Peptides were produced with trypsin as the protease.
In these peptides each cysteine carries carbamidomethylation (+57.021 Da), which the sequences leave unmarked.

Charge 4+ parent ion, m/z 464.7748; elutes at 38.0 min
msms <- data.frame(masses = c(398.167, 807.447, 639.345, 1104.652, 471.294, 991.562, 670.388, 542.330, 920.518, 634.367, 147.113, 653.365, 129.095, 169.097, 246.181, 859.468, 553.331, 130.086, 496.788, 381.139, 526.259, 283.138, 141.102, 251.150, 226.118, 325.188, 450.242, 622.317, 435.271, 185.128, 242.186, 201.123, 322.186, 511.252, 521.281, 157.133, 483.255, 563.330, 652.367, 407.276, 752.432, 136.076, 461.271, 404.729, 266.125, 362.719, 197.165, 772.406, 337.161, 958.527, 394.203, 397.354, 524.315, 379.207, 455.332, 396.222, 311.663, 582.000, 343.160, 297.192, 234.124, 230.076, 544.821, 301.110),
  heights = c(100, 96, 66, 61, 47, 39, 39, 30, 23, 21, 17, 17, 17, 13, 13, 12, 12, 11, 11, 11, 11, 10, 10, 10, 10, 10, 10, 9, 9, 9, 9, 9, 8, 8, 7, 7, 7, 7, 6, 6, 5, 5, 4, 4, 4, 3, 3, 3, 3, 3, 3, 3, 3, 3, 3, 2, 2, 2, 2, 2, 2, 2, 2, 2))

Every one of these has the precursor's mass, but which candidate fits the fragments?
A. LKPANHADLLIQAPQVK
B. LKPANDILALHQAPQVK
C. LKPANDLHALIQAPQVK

Answer: B

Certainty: confident
Peak labels: 147.113 y1 | 246.181 y2 | 471.294 y4 | 542.330 y5 | 670.388 y6 | 807.447 y7 | 991.562 y9 | 1104.652 y10 | 242.186 b2 | 524.315 b5 | 639.345 b6 | 752.432 b7 | 130.086 y1-NH3 | 653.365 y6-NH3 | 622.317 b6-NH3 | 311.663 b6-NH3^2 | 141.102 int PA-CO | 157.133 int LA-CO | 169.097 int PA | 185.128 int LA | 226.118 int PQ | 230.076 int ND | 251.150 int LH | 266.125 int HQ | 283.138 int PAN | 297.192 int KPA | 322.186 int ALH | 325.188 int PQV | 337.161 int HQA | 343.160 int NDI | 379.207 int LHQ | 396.222 int APQV | 398.167 int PAND | 435.271 int LALH | 450.242 int ALHQ | 511.252 int PANDI